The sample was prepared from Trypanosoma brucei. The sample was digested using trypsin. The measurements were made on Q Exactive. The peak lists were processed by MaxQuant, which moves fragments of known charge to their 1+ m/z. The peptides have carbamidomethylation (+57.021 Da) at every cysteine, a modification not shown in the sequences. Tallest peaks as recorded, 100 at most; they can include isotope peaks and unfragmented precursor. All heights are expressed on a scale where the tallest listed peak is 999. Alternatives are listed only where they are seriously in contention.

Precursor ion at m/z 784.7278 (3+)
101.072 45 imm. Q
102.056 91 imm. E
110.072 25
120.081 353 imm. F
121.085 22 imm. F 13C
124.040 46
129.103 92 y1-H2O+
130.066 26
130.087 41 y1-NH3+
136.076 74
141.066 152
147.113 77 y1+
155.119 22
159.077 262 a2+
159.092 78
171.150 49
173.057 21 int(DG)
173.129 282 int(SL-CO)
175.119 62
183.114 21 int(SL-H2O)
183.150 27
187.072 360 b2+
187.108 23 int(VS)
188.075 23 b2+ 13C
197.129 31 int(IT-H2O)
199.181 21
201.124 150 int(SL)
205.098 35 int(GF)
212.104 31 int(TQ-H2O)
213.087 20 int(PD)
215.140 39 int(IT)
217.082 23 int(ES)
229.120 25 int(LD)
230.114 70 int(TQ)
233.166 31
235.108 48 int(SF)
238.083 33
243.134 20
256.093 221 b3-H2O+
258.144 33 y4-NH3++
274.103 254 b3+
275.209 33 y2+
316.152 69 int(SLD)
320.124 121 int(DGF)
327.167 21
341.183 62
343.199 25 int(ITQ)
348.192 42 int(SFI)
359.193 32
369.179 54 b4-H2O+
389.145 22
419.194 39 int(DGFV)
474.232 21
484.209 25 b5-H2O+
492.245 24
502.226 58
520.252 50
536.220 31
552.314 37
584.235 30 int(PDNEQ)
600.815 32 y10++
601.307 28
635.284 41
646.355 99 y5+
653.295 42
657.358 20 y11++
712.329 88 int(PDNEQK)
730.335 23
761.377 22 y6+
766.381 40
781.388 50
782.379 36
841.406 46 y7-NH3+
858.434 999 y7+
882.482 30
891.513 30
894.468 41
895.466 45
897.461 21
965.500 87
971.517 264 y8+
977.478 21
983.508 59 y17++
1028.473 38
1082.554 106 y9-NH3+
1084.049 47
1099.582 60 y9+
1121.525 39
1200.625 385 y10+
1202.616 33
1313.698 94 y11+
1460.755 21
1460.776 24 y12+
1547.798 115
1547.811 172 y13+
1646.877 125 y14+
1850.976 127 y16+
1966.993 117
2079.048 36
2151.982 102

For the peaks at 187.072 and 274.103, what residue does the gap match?
The spacing of 87.031 matches serine (S), whose residue mass is 87.032.

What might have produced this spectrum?
GESLDGFVSFITQLPDNEQKK - 0.99

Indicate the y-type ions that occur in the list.
y1, y2, y5, y6, y7, y8, y9, y10, y11, y12, y13, y14, y16 and y17.

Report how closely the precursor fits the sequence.
Calculation gives m/z 784.7288, hence an error of -1.2 ppm.

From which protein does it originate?
Guanine nucleotide-binding beta subunit-like protein (Tb11.02.2510, Q385S8), residues 92 to 112.

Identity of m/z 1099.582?
The peak at m/z 1099.582 comes from y9+, that is, the last 9 residues (QLPDNEQKK), charge 1+.